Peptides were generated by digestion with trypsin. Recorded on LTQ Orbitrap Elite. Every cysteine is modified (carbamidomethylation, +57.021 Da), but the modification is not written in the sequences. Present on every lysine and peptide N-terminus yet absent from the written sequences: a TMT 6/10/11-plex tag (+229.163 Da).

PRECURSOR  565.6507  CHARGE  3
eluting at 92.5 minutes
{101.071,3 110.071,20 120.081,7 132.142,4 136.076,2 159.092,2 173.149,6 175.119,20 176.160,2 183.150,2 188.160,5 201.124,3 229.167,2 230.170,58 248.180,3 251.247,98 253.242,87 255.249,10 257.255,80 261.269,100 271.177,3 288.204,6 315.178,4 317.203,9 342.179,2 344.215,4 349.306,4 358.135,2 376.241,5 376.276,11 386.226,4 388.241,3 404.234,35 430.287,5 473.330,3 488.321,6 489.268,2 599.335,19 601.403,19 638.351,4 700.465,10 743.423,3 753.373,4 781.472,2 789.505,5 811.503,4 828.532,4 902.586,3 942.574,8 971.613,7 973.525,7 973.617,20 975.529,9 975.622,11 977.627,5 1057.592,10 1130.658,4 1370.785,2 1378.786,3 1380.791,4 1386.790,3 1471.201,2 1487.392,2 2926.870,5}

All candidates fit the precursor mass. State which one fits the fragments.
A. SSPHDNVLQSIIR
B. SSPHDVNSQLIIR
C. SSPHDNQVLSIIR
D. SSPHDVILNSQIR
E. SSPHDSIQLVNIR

Answer: C (SSPHDNQVLSIIR).

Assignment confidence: 99%
Fragment ions: 101.071 imm. Q; 110.071 imm. H; 175.119 y1; 230.170 cleaved tag; 271.177 y2-17; 288.204 y2; 317.203 b1; 342.179 NQV internal; 358.135 DNQ internal; 376.241 a2; 386.226 b2-18; 404.234 b2; 488.321 y4; 601.403 y5; 638.351 b4; 700.465 y6; 753.373 b5; 811.503 y7-17; 828.532 y7; 942.574 y8; 1057.592 y9